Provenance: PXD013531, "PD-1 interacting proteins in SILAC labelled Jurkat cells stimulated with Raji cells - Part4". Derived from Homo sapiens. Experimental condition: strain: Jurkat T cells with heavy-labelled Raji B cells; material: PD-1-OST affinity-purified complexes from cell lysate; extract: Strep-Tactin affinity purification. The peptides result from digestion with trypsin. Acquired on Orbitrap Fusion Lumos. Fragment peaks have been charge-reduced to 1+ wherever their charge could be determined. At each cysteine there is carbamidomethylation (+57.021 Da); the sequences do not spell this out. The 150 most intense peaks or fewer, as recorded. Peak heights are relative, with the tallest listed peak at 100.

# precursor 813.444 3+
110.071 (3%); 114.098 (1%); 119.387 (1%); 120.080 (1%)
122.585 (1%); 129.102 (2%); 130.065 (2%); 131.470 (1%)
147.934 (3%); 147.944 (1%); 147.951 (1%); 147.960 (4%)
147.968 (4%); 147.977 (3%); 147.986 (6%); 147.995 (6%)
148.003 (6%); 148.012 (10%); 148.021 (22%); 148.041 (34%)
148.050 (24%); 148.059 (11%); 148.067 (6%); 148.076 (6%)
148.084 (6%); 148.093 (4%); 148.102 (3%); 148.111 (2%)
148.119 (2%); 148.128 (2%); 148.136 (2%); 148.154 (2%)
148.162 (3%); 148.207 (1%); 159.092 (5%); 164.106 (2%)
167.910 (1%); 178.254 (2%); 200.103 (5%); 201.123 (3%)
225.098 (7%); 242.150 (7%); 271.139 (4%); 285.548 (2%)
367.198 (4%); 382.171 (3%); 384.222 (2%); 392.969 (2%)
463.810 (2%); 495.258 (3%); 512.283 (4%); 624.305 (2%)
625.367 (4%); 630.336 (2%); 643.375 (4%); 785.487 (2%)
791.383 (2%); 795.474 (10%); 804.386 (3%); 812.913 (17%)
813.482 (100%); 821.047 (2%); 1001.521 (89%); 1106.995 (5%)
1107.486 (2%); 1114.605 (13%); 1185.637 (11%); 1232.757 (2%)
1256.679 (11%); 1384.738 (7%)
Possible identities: {"QIAAQTNLTLLQVNNWFINAR(+10)": "30%"}
Ion assignments:
F immonium: 120.080
W immonium: 159.092
b2: 242.150
b4-17: 367.198
b4: 384.222
b5-17: 495.258
b5: 512.283
y11: 1384.738